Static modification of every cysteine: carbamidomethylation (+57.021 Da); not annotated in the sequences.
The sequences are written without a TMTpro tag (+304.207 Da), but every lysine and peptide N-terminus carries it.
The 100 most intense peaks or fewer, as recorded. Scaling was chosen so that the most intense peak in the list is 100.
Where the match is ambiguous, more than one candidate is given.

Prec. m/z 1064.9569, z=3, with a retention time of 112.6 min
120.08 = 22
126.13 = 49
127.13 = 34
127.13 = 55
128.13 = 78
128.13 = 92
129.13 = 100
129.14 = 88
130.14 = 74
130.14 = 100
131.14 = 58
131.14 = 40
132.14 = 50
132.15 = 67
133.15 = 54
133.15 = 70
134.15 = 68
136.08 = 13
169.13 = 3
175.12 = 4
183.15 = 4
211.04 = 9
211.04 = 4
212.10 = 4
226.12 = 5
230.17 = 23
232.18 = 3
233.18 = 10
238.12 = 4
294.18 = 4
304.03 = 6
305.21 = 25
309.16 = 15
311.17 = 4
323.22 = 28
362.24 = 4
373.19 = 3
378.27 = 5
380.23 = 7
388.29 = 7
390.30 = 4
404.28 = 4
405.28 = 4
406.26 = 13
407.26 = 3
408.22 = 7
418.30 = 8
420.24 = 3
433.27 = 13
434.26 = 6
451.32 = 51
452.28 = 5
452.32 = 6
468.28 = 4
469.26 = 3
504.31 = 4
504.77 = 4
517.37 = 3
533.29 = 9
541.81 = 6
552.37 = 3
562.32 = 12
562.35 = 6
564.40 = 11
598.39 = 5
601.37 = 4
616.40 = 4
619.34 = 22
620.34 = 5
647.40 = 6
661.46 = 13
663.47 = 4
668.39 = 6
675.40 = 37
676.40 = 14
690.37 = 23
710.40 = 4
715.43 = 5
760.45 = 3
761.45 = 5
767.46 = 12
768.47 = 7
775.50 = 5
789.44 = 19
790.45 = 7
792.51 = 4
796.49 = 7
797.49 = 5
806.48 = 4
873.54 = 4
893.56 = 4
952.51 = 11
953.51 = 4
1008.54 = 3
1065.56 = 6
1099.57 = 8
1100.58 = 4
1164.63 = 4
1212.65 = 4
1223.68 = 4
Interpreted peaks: imm(F) = 120.08, reporter ion = 126.13, reporter ion = 127.13, reporter ion = 127.13, reporter ion = 128.13, reporter ion = 128.13, reporter ion = 129.13, reporter ion = 129.14, reporter ion = 130.14, reporter ion = 130.14, reporter ion = 131.14, reporter ion = 131.14, reporter ion = 132.14, reporter ion = 132.15, reporter ion = 133.15, reporter ion = 133.15, reporter ion = 134.15, cleaved tag = 305.21, b1 = 362.24, y1 = 451.32, y1 M+1 = 452.32, b3 = 562.35, y2 = 564.40, b4-H2O = 601.37, y3 = 661.46, y10++ = 715.43, y4 = 775.50, b9 = 1008.54, b11 = 1164.63
Interpretation: GSLGGFGGAGVGGITAVTVNQSLLNPLK
Certainty: 90%
Mods: only the fixed ones; Chemical formula: C130[13C]14H240N34[15N]4O42; Calculated monoisotopic mass: 3191.8163 Da; Precursor error: +10.2 ppm; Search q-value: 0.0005; Neutral mass: 3191.849 Da

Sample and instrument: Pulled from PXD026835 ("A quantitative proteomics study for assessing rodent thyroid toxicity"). The sample was sourced from Rattus norvegicus. Conditions of this sample: strain: Wistar (RjHan:WI), male; material: liver; fraction: 1. Protease: trypsin. Spectra from Q Exactive HF, fragmentation method HCD.